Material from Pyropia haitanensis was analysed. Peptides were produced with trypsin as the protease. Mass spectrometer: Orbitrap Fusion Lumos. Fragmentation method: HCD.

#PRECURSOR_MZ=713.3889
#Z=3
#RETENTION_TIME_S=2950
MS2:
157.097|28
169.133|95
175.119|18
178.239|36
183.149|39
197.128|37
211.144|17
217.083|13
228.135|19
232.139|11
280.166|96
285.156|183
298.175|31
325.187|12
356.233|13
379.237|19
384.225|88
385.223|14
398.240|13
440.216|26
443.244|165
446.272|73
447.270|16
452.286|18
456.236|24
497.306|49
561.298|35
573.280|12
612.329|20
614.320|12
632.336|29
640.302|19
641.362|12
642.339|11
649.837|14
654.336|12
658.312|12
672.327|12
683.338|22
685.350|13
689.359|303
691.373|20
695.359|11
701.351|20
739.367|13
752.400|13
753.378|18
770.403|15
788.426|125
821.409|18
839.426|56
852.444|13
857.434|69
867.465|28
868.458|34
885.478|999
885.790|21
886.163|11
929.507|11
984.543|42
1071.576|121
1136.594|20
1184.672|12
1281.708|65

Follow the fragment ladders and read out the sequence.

Taking the precursor at m/z 713.3889 with its charge of 3+, we get a neutral mass of 2137.145 Da.

From a start of water plus a proton (19.018), the y ions read from the C-terminal end:
y1 175.119: +156.101 = R
y2 232.139: +57.020 = G
y4 446.272: +214.133 = a gap consistent with L/I + T
y5 561.298: +115.026 = D
y6 632.336: +71.038 = A
y7 689.359: +57.023 = G
y8 788.426: +99.067 = V
y9 885.478: +97.052 = P
y10 984.543: +99.065 = V
y11 1071.576: +87.033 = S
y12 1184.672: +113.096 = L/I
y13 1281.708: +97.036 = P
From: last y ion; to: whole peptide (MH+); difference: 856.44 = a gap, not read here

Here is the b series, read from the N-terminus and starting from a proton (1.007):
b? 157.097: +156.090 = a gap consistent with R, or G + V
b? 285.156: +128.059 = Q
b? 384.225: +99.069 = V
b? 497.306: +113.081 = L/I
b? 612.329: +115.023 = D
b? 770.403: +158.074 = a gap consistent with A + S, or G + T
b? 857.434: +87.031 = S

These singly charged ions give only part of the sequence: <gap 156.090>QVLD<gap 158.074>SPLSVPVGAD<gap 214.133>GR. L is written for L/I.

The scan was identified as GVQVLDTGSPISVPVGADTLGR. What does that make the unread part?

Gap 156.090 -> GV (156.090)
Gap 158.074 -> TG (158.069)
Gap 214.133 -> TL (214.132)
The peptide's calculated mass is 2137.138 Da.

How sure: 0.99
Assigned peaks:
m/z 175.119: y1
m/z 232.139: y2
m/z 446.272: y4
m/z 561.298: y5
m/z 632.336: y6
m/z 689.359: y7
m/z 788.426: y8
m/z 885.478: y9
m/z 443.244: y9^2
m/z 984.543: y10
m/z 1071.576: y11
m/z 1184.672: y12
m/z 1281.708: y13
m/z 641.362: y13^2
m/z 157.097: b2
m/z 285.156: b3
m/z 384.225: b4
m/z 497.306: b5
m/z 612.329: b6
m/z 770.403: b8
m/z 857.434: b9
m/z 614.320: y6-H2O
m/z 672.327: y7-NH3
m/z 867.465: y9-H2O
m/z 868.458: y9-NH3
m/z 752.400: b8-H2O
m/z 753.378: b8-NH3
m/z 839.426: b9-H2O
m/z 1136.594: b12-H2O
m/z 169.133: internal VP-CO
m/z 183.149: internal PI-CO
m/z 197.128: internal VP
m/z 211.144: internal PI
m/z 217.083: internal DT
m/z 228.135: internal VQ
m/z 280.166: internal SPI-H2O
m/z 298.175: internal SPI
m/z 325.187: internal PVGA
m/z 440.216: internal PVGAD